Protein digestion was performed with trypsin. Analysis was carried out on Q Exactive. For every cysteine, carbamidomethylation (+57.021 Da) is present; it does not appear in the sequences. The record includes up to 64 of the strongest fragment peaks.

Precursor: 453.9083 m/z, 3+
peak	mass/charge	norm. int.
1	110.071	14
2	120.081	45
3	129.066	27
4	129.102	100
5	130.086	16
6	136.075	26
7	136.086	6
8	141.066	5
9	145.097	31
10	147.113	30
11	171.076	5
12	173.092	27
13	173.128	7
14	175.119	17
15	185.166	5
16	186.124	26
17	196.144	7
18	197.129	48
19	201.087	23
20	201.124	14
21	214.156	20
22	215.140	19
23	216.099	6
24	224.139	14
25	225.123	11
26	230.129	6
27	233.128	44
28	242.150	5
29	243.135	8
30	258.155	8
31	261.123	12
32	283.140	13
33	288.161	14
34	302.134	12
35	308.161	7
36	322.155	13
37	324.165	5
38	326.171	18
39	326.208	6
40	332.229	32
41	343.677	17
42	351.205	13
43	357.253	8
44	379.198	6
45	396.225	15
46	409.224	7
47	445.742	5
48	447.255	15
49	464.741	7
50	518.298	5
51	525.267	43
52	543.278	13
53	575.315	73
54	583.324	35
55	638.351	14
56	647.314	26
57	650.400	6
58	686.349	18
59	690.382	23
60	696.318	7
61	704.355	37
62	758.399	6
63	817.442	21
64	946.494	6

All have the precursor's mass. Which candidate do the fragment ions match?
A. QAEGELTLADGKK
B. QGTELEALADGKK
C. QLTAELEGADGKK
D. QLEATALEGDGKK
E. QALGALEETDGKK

C, that is, QLTAELEGADGKK. For the b and y ions, the match counts are 4 for A, 4 for B, 11 for C, 7 for D and 3 for E.

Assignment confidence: 99%
Ions assigned: 147.113 (y1); 332.229 (y3); 447.255 (y4); 518.298 (y5); 575.315 (y6); 288.161 (y6(2+)); 704.355 (y7); 817.442 (y8); 409.224 (y8(2+)); 242.150 (b2); 543.278 (b5); 129.102 (y1-H2O); 130.086 (y1-NH3); 686.349 (y7-H2O); 343.677 (y7-H2O(2+)); 464.741 (y9-H2O(2+)); 224.139 (b2-H2O); 225.123 (b2-NH3); 326.171 (b3-NH3); 396.225 (b4-H2O); 525.267 (b5-H2O); 638.351 (b6-H2O); 214.156 (a2); 302.134 (internal TAE)